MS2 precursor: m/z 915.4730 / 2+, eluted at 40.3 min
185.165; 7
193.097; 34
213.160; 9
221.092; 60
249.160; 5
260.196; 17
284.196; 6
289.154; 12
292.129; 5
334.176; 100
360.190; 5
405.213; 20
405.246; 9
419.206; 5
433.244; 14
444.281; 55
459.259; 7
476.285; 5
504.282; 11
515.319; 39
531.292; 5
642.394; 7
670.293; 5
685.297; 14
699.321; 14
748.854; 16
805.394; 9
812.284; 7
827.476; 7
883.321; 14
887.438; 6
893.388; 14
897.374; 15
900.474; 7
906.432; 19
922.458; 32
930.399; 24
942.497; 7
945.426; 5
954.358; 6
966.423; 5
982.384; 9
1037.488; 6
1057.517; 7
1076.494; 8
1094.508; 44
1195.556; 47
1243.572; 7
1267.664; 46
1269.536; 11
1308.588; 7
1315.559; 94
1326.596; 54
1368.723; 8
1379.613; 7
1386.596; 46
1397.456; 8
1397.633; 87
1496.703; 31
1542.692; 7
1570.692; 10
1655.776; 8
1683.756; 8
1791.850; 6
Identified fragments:
mz,ion
1267.664,y12
1368.723,y13
642.394,y6
942.497,y9
827.476,y8
1057.517,y10
First choice: QGYITPLDDNAPGVTIR, probability 0.90
Modifications: none; Molecular formula: C80H128N22O27; Backbone bonds with an ion: 6 of 16; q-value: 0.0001; Source protein: Protein-serine/threonine kinase (CTHT_0030090, G0S3P1)

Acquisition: Species sampled: Thermochaetoides thermophila. Proteolysis: trypsin. Instrument: Orbitrap Fusion Lumos; fragmentation: HCD.